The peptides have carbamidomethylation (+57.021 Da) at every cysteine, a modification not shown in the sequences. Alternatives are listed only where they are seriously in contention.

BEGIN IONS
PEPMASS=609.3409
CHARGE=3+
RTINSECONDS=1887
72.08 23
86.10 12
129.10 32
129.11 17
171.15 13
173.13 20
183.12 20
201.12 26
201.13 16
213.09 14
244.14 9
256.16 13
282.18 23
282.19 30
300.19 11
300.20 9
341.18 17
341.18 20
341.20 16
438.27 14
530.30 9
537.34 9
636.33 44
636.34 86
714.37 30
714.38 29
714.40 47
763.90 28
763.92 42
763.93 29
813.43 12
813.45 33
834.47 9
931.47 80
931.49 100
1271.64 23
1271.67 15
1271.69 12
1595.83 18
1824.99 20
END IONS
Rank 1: VTVVGVPDKPGEAAAIFR
Chance of being right: 90%
PTMs: none; Molecular formula: C83H136N22O24; Error: -4.9 ppm; Cleavages seen: 6 of 17; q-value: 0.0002; Observed mass: 1825.001 Da
Assignments: 931.49 is y9; 530.30 is y10++; 1271.67 is y12; 636.34 is y12++; 714.38 is y14++; 763.92 is y15++; 813.45 is y16++; 201.12 is b2; 300.19 is b3; 183.12 is b2-H2O; 282.18 is b3-H2O; 438.27 is b5-H2O; 537.34 is b6-H2O; 173.13 is a2; 213.09 is int(PD); 72.08 is Imm-V

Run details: The analysed material came from Streptomyces globisporus. The digesting enzyme was trypsin. Instrument used: TripleTOF 5600.